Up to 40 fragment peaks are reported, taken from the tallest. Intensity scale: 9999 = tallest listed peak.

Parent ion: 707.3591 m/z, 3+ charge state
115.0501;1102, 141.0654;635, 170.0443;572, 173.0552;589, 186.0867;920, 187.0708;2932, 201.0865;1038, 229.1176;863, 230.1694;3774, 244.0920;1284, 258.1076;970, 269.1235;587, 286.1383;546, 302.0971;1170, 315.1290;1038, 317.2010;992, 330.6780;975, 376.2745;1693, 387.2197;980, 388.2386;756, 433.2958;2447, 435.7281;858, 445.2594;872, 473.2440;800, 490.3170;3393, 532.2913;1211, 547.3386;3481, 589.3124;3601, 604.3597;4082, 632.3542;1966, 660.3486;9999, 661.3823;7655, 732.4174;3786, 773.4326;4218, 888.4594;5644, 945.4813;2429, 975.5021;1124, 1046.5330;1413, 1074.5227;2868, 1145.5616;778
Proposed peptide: [+229.1629]-SAGSGALDGEAGGEAGGGGGK[+229.1629] [0.99]
Modifications: a TMT 6/10/11-plex tag on the N-terminus and a TMT 6/10/11-plex tag on K21 | Formula: C80[13C]8H144N24[15N]2O34 | Mass error: +0.3 ppm | Bond coverage: 18 of 20 | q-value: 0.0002 | Source protein: Uncharacterized protein (CHLRE_14g630200v5, A0A2K3CYM6) | Stretches of unproven order: G12-E14
Peak identities:
115.0501;1102 GG internal, 141.0654;635 n/a, 170.0443;572 n/a, 173.0552;589 DG internal, 186.0867;920 AGG internal, 187.0708;2932 GE internal, 201.0865;1038 EA internal, 229.1176;863 LD internal, 230.1694;3774 intact tag, 244.0920;1284 GGE internal, 258.1076;970 GEA internal, 269.1235;587 n/a, 286.1383;546 LDG internal, 302.0971;1170 DGE internal, 315.1290;1038 GEAG internal, 317.2010;992 b1, 330.6780;975 n/a, 376.2745;1693 y1, 387.2197;980 n/a, 388.2386;756 b2, 433.2958;2447 y2, 435.7281;858 n/a, 445.2594;872 b3, 473.2440;800 n/a, 490.3170;3393 y3, 532.2913;1211 b4, 547.3386;3481 y4, 589.3124;3601 b5, 604.3597;4082 y5, 632.3542;1966 a6, 660.3486;9999 b6, 661.3823;7655 y6, 732.4174;3786 y7, 773.4326;4218 b7, 888.4594;5644 b8, 945.4813;2429 b9, 975.5021;1124 y10, 1046.5330;1413 y11, 1074.5227;2868 b10, 1145.5616;778 b11

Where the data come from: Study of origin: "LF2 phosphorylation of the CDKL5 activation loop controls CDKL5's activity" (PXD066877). Sample: Chlamydomonas reinhardtii. The proteins underwent trypsin digestion. Fragmentation used: HCD.